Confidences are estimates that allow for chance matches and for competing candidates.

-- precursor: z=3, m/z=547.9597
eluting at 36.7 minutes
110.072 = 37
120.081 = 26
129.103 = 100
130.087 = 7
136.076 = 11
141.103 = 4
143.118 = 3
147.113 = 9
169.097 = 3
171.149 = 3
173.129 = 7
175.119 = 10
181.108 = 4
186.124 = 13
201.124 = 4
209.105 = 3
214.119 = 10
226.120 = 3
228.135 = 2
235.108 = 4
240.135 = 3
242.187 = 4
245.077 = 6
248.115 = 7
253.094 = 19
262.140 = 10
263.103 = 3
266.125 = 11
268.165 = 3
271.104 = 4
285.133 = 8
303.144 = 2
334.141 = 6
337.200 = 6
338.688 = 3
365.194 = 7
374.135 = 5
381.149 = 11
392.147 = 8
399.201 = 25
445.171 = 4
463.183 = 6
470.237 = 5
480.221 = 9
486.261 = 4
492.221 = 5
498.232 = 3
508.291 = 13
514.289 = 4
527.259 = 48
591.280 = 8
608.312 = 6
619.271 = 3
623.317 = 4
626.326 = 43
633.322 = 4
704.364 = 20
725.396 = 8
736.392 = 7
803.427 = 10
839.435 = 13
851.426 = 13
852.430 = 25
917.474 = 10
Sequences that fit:
  IKEDFAVNVVGAHDK 99%
Elemental formula: C73H116N20O23 | Cleavages seen: 12 of 14 | Observed mass: 1640.857 Da | Residues the ladder does not order: I1-K2, E3-D4
Fragment matches:
  129.10 y1-H2O+
  527.26 y5+
  626.33 y6+
  110.07 imm. H
  120.08 imm. F
  399.20 y3+
  704.36 b6+
  253.09 int. HD
  186.12 int. VN-CO
  839.44 y8+
  266.13 int. GAH
  381.15 int. GAHD
  917.47 b8+
  262.14 y2+
  214.12 int. VN
  803.43 b7+
  147.11 y1+
  392.15 int. EDF
  725.40 y7+
  130.09 y1-NH3+
  365.19 int. VGAH
  245.08 int. ED
  463.18 int. EDFA
  334.14 int. DFA
  608.31 y6-H2O+
  374.14 int. EDF-H2O
  470.24 y4+
  235.11 int. DF-CO
  486.26 b4+
  181.11 int. AH-CO
  242.19 b2+
  633.32 b5+
  263.10 int. DF
  209.11 int. AH
  228.14 int. VGA

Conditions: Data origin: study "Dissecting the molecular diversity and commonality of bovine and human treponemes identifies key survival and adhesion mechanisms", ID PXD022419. The sample: material: cell pellet. The proteins underwent trypsin digestion. Which instrument? Q Exactive.